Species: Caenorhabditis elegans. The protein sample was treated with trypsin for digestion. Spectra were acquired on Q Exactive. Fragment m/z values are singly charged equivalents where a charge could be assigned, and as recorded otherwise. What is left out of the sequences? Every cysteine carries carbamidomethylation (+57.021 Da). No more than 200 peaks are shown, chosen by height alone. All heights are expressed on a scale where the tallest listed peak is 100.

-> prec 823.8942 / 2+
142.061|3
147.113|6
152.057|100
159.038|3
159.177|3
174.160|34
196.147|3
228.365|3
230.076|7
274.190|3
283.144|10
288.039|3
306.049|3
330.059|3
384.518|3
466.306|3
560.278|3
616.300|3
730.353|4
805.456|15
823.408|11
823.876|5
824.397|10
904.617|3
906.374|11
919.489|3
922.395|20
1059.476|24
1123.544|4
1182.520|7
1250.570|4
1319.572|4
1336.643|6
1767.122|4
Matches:
#1 FYSNSENPYASIVR	90%
Elemental formula: C74H107N19O24
Monoisotopic mass: 1645.7736 Da
Intensity explained: 12%
Bonds covered: 4 of 13
Source protein: Probable ATP-dependent RNA helicase spindle-E (ythc-2, Q20644)
Position in protein: 1231-1244
Organism: Caenorhabditis elegans
Matched peaks:
805.456  y7
283.144  a2
1336.643  y12
919.489  y8
616.300  y11-H2O^2
274.190  y2